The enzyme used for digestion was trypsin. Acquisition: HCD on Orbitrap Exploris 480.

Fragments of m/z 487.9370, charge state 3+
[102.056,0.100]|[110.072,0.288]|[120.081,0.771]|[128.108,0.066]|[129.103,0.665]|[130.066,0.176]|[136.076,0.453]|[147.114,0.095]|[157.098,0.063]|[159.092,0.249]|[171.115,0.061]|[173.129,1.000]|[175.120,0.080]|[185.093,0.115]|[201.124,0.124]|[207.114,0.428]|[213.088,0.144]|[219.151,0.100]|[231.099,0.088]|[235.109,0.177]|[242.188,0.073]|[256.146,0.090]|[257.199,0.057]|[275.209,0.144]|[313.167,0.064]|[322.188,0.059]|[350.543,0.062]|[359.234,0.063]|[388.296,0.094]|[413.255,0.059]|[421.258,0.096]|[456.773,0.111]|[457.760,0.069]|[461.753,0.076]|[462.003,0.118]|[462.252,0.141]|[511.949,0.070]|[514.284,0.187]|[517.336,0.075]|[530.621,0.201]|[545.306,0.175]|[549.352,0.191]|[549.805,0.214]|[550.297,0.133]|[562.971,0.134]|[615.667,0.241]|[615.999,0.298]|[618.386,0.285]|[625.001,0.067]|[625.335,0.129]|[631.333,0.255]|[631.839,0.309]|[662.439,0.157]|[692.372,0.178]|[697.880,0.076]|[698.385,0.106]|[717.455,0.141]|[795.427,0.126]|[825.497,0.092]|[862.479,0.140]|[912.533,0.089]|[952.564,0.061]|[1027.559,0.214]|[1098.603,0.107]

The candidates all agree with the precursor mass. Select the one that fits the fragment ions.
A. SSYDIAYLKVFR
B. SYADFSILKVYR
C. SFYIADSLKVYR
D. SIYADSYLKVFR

Answer: D

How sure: 90%
Assignments:
mz,ion
120.081,immonium F
136.076,immonium Y
173.129,a2
175.120,y1
201.124,b2
322.188,y2
413.255,y6++
421.258,y3
456.773,y7++
514.284,y8++
549.352,y4
549.805,y9++
631.333,y10++
631.839,y10++ isotope
662.439,y5
825.497,y6
912.533,y7
1027.559,y8
1098.603,y9